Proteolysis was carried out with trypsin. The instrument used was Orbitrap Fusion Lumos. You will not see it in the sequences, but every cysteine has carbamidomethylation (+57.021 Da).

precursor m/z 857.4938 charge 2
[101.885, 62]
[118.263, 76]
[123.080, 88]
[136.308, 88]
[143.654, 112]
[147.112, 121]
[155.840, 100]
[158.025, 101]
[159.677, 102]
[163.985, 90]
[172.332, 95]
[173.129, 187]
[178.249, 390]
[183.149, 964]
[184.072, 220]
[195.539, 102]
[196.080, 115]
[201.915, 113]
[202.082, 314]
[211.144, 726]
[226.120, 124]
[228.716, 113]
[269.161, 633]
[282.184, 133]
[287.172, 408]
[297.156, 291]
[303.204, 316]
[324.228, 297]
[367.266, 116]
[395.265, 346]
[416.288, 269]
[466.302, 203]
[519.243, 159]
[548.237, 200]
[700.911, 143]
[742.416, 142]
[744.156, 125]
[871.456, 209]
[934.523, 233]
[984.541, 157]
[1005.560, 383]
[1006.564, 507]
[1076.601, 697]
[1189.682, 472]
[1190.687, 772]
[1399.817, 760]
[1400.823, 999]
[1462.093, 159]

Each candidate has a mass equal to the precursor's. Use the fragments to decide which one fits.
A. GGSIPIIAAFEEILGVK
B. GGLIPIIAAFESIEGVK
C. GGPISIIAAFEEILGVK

A.

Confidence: 99%
Assignments:
147.112  y1+ +K
303.204  y3+ +GV
416.288  y4+ +L
934.523  y8+
1005.560  y9+ +A
1076.601  y10+ +A
1189.682  y11+ +I
1399.817  y13+ +PI
202.082  b3+ +GGS
184.072  b3-H2O+
297.156  b4-H2O+
324.228  IPI internal
395.265  PIIA internal
466.302  PIIAA internal
519.243  FEEI internal
1400.823  y13+ isotope